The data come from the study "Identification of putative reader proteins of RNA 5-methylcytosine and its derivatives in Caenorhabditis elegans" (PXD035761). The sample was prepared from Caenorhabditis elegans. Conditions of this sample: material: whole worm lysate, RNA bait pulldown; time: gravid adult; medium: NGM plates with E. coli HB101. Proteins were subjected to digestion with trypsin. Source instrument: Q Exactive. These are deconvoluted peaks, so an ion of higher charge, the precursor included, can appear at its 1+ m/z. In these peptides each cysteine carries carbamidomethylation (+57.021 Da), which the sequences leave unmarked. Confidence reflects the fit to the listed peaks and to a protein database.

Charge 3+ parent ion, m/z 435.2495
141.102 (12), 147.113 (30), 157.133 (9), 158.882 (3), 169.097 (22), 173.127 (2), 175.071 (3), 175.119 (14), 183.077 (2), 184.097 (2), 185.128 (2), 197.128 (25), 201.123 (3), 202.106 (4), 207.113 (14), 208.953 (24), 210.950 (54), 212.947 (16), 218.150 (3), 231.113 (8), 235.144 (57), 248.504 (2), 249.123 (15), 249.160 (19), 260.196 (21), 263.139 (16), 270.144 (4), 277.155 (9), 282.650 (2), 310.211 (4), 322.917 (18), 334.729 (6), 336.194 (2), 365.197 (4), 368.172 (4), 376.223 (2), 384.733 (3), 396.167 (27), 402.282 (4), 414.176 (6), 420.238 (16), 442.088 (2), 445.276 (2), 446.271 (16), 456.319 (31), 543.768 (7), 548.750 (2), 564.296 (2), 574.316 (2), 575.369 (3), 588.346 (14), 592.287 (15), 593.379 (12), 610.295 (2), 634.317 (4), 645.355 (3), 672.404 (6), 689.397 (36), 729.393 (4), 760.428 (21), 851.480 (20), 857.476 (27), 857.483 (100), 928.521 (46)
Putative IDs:
- VYIAPATGEVRK | almost certain, 99%
Formula: C59H98N16O17 | Calculated monoisotopic mass: 1302.7296 Da | Intensity explained: 40% | Bond coverage: 8 of 11 | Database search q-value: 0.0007 | Protein match: Calponin-homology (CH) domain-containing protein (fln-1, U4PBJ9) | Measured neutral mass: 1302.727 Da
What each peak is: 857.483 [y8+]; 235.144 [a2+]; 928.521 [y9+]; 689.397 [y6+]; 147.113 [y1+]; 760.428 [y7+]; 263.139 [b2+]; 420.238 [y8-H2O++]; 588.346 [y5+]; 270.144 [internal PAT]; 402.282 [y3+]; 336.194 [y6-H2O++]; 376.223 [b3+]